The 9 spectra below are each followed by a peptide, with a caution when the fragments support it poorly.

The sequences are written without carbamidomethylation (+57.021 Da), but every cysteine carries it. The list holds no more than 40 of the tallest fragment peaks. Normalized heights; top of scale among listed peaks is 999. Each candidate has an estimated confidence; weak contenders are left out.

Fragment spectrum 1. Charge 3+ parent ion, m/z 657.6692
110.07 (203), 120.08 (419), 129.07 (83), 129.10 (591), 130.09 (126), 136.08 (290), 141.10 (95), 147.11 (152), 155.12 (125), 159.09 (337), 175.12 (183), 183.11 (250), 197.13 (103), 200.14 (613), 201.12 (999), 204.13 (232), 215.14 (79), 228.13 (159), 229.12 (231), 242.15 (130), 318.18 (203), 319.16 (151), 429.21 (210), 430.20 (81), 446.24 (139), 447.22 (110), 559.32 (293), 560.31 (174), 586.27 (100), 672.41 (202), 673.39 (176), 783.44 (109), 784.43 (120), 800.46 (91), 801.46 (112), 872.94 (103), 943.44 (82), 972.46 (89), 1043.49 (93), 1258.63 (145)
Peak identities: {"147.11": "y1 +K", "204.13": "y2 +G", "319.16": "y3 +N[Deamidated]", "447.22": "y4 +Q", "560.31": "y5 +L", "673.39": "y6 +L", "801.46": "y7 +Q", "1258.63": "y11", "228.13": "b2 +NL", "129.10": "y1-H2O", "130.09": "y1-NH3", "429.21": "y4-H2O", "430.20": "y4-NH3", "784.43": "y7-NH3", "200.14": "a2", "159.09": "immonium W"}
Candidate: NLGNWKEEAQQLLQN[Deamidated]GK [40%]; else N[Deamidated]LGNWKEEAQQLLQNGK [35%]; else NLGN[Deamidated]WKEEAQQLLQNGK [10%]; else none of these [15%]
Too few site-determining ions to place the modification firmly.

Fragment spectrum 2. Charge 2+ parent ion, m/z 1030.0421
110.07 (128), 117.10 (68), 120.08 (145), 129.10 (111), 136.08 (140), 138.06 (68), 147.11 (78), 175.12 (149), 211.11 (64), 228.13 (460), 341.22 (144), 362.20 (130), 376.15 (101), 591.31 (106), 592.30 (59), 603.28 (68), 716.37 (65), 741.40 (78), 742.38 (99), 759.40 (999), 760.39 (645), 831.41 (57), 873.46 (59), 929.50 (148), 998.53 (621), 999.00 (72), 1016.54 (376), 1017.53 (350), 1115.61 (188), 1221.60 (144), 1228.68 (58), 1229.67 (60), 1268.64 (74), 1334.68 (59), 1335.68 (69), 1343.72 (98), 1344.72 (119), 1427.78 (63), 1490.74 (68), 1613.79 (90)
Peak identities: {"147.11": "y1 +K", "362.20": "y3 +SQ", "591.31": "y5 +TQ", "759.40": "y7 +PA", "929.50": "y9 +GI", "1016.54": "y10 +S", "1115.61": "y11 +V", "1228.68": "y12 +L", "1343.72": "y13 +D", "1490.74": "y14 +M[Oxidation]", "228.13": "b2 +VQ", "341.22": "b3 +L", "716.37": "b6 +N[Deamidated]LM[Oxidation]", "129.10": "y1-H2O", "741.40": "y7-H2O", "742.38": "y7-NH3", "998.53": "y10-H2O", "211.11": "b2-NH3", "376.15": "int(N[Deamidated]LM[Oxidation])", "1344.72": "y13 isotope"}
Candidate: VQLN[Deamidated]LM[Oxidation]DLVSGIPATQSQK [95%]

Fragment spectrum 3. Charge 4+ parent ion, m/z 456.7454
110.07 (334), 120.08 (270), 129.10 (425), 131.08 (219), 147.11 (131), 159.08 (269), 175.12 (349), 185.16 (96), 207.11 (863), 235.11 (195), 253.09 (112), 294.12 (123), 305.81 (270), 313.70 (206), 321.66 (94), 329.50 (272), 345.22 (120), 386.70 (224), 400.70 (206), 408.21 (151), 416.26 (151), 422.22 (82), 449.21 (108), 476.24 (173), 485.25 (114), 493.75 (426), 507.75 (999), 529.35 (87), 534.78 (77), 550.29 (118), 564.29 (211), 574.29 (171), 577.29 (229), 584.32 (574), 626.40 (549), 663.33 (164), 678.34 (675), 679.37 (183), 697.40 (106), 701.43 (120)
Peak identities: {"175.12": "y1 +R", "345.22": "y3 +GL", "416.26": "y4 +A", "584.32": "y6 +E[Dehydrated]G", "697.40": "y7 +L", "408.21": "b4", "663.33": "b7 +PSA", "400.70": "b8++ +H", "305.81": "b9+++ +D", "507.75": "b10++ +V", "564.29": "b11++ +I", "449.21": "b9-H2O++", "110.07": "immonium H"}
Candidate: GGRHPSAHDVILE[Dehydrated]GAGLR [85%]; else none of these [15%]

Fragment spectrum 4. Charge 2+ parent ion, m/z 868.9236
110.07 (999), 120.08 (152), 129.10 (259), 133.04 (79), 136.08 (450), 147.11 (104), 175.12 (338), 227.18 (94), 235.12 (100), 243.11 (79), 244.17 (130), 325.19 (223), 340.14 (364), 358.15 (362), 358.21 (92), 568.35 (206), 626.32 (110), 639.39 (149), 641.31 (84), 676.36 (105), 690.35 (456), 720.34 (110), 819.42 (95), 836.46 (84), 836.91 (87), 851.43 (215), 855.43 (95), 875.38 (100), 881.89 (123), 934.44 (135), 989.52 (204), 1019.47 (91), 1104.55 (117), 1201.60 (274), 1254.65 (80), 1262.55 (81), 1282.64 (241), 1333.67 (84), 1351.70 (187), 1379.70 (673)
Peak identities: {"175.12": "y1 +R", "836.46": "y7", "1282.64": "y11", "1379.70": "y12 +P", "690.35": "y12++", "358.15": "b3 +GYH", "340.14": "b3-H2O", "235.12": "int(HP)", "110.07": "immonium H", "136.08": "immonium Y"}
Candidate: GYHPPS[Formyl]AYYAVSQLR [35%]; else none of these [65%]

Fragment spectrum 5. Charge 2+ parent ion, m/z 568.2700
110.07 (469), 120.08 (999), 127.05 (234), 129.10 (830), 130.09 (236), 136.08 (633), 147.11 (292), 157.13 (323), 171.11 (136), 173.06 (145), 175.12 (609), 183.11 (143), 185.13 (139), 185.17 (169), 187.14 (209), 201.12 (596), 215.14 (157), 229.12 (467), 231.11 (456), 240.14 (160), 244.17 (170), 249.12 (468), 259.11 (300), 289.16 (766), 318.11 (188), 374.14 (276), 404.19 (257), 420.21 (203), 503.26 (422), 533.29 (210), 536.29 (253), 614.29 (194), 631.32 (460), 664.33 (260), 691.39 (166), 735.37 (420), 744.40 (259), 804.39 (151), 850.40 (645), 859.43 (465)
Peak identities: {"147.11": "y1 +K", "420.21": "y4 +SS[Formyl]A", "533.29": "y5 +I", "664.33": "y6 +M", "735.37": "y7 +A", "850.40": "y8 +D", "173.06": "b2 +GD", "129.10": "y1-H2O", "130.09": "y1-NH3", "201.12": "y2-NH3", "318.11": "int(DAM)"}
Candidate: GDIDAMISS[Formyl]AK [45%]; else GDIDAMIS[Formyl]SAK [45%]
Too few site-determining ions to place the modification firmly.

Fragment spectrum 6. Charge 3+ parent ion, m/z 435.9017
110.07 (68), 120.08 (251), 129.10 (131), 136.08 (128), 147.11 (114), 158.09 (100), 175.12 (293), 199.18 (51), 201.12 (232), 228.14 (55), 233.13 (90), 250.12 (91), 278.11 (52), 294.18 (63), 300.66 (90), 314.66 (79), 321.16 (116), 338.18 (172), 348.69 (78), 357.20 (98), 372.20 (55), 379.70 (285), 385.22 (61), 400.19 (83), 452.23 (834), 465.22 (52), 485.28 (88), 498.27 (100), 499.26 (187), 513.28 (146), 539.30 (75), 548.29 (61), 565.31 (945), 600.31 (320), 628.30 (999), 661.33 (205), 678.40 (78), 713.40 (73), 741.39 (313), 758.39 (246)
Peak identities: {"175.12": "y1 +R", "338.18": "y2 +Y", "452.23": "y3 +N", "565.31": "y4 +L", "678.40": "y5 +L", "539.30": "y8++ +RNQ[Deamidated]", "385.22": "b3 +DLR", "499.26": "b4 +N", "628.30": "b5 +Q[Deamidated]", "314.66": "b5++", "741.39": "b6 +L", "158.09": "y1-NH3", "321.16": "y2-NH3", "548.29": "y4-NH3", "201.12": "a2", "600.31": "a5", "228.14": "int(LN)", "250.12": "int(NY-CO)", "278.11": "int(NY)", "400.19": "int(RNQ[Deamidated])", "513.28": "int(LRNQ[Deamidated])", "136.08": "immonium Y"}
Candidate: DLRNQ[Deamidated]LLNYR [85%]; else DLRN[Deamidated]QLLNYR [15%]
Too few site-determining ions to place the modification firmly.

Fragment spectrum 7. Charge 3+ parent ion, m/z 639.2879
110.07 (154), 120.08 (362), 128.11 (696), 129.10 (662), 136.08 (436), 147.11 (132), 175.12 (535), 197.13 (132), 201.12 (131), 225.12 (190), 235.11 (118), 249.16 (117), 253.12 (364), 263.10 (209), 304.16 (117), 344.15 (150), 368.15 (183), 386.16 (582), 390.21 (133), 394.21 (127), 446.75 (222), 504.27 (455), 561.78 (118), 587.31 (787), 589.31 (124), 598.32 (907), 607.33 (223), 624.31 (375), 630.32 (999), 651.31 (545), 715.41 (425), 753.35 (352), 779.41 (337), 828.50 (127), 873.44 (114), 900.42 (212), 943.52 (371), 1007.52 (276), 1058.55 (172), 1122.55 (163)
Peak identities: {"175.12": "y1 +R", "624.31": "y6", "753.35": "y7 +E", "900.42": "y8 +F", "263.10": "b2-NH3", "120.08": "immonium F", "136.08": "immonium Y"}
Candidate: KEESDKNYFEGTGYAR + a sodium ion in place of a proton (+21.982 Da) (site open) [40%]; else none of these [60%]

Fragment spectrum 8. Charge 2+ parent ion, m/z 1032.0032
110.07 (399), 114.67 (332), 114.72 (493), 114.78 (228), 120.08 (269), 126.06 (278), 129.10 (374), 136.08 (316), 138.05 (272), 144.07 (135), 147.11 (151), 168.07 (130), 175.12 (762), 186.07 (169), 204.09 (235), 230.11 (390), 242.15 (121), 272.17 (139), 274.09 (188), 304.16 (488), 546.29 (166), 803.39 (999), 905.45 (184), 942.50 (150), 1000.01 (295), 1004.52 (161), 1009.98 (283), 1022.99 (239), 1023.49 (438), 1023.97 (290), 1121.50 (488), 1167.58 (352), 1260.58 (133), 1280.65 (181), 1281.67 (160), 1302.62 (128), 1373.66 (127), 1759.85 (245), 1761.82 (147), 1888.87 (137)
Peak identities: {"175.12": "y1 +R", "304.16": "y2 +E", "546.29": "y4 +LE", "1121.50": "y9", "803.39": "y13++", "230.11": "b2 +TQ", "942.50": "b8", "1888.87": "b16", "1260.58": "y10-NH3", "1373.66": "y11-NH3", "1022.99": "precursor-H2O++", "1023.49": "precursor-NH3++", "242.15": "int(QI)"}
Candidate: TQIN[Deamidated]SQLRPMMSELEER [80%]; else none of these [20%]

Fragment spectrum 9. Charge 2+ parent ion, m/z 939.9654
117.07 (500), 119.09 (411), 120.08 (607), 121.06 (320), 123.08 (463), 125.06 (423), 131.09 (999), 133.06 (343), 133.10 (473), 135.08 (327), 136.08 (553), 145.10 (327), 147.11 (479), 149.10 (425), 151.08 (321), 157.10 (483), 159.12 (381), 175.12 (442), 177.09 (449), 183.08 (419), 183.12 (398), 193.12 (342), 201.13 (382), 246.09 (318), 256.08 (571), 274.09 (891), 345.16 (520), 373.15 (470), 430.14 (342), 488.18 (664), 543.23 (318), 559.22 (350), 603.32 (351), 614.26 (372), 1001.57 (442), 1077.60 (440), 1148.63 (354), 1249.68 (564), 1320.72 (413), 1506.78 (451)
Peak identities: {"147.11": "y1 +K", "1077.60": "y9", "1148.63": "y10 +A", "1249.68": "y11 +T", "1320.72": "y12 +A", "1506.78": "y14 +DA", "274.09": "b2 +[Acetyl]-CA", "373.15": "b3 +V", "488.18": "b4 +D", "559.22": "b5 +A", "256.08": "b2-H2O", "246.09": "a2", "345.16": "a3", "136.08": "immonium Y"}
Candidate: [Acetyl]-CAVDAATAYENILNAIK [85%]; else none of these [15%]

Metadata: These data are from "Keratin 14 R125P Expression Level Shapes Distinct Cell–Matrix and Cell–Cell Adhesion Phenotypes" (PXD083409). Taxonomy: Homo sapiens. The study asks how the expression level of the dominant keratin 14 R125P mutation, which causes epidermolysis bullosa simplex, reshapes the adhesome and matrisome. Integrin adhesion complexes were isolated from isogenic human keratinocyte lines expressing defined ratios of wild-type and mutant K14 and quantified by label-free spectral-count proteomics. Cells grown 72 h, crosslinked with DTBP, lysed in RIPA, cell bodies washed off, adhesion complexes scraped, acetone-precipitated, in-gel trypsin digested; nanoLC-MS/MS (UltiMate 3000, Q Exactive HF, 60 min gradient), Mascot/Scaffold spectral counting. Sample conditions: material: integrin adhesion complexes from keratinocytes; time: 72 h culture; extract: DTBP-crosslinked integrin adhesion complex isolation, in-gel trypsin digestion. Protein digestion was performed with trypsin. Measured on Q Exactive HF.